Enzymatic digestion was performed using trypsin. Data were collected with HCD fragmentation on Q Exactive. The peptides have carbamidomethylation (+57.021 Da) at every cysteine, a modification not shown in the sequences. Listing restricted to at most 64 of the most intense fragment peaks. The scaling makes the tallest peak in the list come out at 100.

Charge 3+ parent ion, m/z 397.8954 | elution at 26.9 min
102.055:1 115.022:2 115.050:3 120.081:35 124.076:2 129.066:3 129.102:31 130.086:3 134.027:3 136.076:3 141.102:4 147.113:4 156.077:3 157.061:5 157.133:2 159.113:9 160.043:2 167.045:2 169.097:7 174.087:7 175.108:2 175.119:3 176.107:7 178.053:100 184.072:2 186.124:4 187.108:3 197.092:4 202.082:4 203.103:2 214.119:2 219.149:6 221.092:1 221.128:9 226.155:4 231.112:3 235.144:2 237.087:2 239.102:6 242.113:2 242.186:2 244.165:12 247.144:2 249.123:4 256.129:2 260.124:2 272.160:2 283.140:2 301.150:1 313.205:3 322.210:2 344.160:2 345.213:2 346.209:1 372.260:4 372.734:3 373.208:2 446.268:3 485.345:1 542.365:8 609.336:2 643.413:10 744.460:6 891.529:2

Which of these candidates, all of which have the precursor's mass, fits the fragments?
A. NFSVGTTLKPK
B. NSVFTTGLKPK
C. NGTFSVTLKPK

B, which is NSVFTTGLKPK.

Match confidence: 99%
Matched peaks: 120.08 (imm(F)), 129.10 (y1-H2O), 130.09 (y1-NH3), 147.11 (y1), 174.09 (a2), 184.07 (b2-H2O), 202.08 (b2), 226.16 (y2-H2O), 242.11 (int TTG-H2O), 244.17 (y2), 260.12 (int TTG), 272.16 (int TGL), 283.14 (b3-H2O), 301.15 (b3), 313.21 (y6-H2O++), 322.21 (y6++), 372.26 (y3), 372.73 (y7++), 373.21 (int TTGL), 446.27 (y8++), 485.35 (y4), 542.37 (y5), 643.41 (y6), 744.46 (y7), 891.53 (y8)